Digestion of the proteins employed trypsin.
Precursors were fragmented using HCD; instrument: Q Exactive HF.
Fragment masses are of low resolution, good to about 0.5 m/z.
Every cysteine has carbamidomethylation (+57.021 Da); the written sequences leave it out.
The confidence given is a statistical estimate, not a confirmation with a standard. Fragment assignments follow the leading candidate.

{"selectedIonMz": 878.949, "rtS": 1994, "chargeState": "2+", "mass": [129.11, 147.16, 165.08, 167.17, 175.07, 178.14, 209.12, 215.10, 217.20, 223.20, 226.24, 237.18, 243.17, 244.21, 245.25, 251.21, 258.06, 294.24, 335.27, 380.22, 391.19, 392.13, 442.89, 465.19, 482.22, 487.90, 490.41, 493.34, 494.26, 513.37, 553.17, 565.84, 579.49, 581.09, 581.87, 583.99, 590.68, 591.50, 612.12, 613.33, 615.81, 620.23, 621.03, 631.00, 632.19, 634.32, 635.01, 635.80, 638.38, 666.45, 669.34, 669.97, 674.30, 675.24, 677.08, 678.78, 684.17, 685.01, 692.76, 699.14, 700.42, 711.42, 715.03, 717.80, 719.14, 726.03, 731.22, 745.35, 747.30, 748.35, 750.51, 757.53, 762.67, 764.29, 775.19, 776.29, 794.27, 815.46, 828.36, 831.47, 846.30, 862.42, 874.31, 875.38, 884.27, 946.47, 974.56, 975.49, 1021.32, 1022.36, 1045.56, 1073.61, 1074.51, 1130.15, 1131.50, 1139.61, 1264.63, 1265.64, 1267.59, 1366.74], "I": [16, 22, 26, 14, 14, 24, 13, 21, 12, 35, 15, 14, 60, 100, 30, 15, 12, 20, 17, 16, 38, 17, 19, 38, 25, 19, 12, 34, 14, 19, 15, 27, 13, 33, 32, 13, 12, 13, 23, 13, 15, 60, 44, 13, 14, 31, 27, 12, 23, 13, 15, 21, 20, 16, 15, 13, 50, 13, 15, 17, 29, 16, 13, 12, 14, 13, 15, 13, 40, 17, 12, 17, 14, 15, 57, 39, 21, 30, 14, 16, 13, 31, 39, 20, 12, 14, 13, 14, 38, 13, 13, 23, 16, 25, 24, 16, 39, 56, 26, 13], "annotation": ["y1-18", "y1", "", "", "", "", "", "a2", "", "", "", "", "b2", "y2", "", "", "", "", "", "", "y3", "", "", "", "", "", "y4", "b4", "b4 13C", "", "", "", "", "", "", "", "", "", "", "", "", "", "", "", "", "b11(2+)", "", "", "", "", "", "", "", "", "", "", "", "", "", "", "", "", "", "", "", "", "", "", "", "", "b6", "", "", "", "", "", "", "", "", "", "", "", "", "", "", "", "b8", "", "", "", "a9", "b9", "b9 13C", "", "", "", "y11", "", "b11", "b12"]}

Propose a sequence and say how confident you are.
LEIHPCSHVGHVFPK [almost certain]